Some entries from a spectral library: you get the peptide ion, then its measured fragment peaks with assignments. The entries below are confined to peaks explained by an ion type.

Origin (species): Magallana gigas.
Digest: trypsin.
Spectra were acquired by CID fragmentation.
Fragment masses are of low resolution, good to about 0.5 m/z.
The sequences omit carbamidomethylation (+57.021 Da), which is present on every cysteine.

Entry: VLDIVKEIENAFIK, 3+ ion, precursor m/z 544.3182
185.19: 33 <a2>
213.18: 39 <b2>
328.27: 17 <b3>
596.05: 65 <y10²⁺>
652.65: 63 <y11²⁺>
710.19: 999 <y12²⁺>
721.40: 22 <y6>
766.76: 82 <y13²⁺>
797.51: 10 <b7>
Reliability: near certain, 99%

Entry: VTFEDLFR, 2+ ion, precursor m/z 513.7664
173.15: 68 <a2>
175.12: 16 <y1>
201.11: 179 <b2>
322.34: 67 <y2>
330.27: 62 <b3-H2O>
413.93: 291 <y6²⁺>
435.38: 43 <y3>
436.40: 13 <y3+i>
464.44: 80 <y7²⁺>
477.29: 51 <b4>
478.24: 16 <b4+i>
504.89: 473 <precursor-H2O²⁺>
550.33: 138 <y4>
551.31: 33 <y4+i>
592.28: 30 <b5>
679.39: 175 <y5>
680.40: 52 <y5+i>
705.40: 31 <b6>
706.47: 10 <b6+i>
826.47: 999 <y6>
827.45: 328 <y6+i>
852.47: 21 <b7>
927.47: 73 <y7>
928.49: 39 <y7+i>
Reliability: near certain, 99%

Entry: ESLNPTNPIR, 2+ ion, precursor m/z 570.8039
175.08: 22 <y1>
312.19: 54 <b3-H2O>
330.25: 23 <b3>
349.26: 73 <y6²⁺>
385.30: 412 <y3>
386.26: 65 <y3+i>
406.45: 98 <y7²⁺>
426.22: 230 <b4-H2O>
444.23: 161 <b4>
445.34: 29 <b4+i>
462.91: 113 <y8²⁺>
499.26: 91 <y4>
500.37: 21 <y4+i>
600.39: 46 <y5>
601.45: 15 <y5+i>
624.24: 63 <b6-H2O>
680.46: 20 <y6-NH3>
697.39: 999 <y6>
698.37: 292 <y6+i>
738.45: 69 <b7-H2O>
756.39: 54 <b7>
757.40: 13 <b7+i>
811.42: 168 <y7>
812.39: 52 <y7+i>
Reliability: near certain, 99%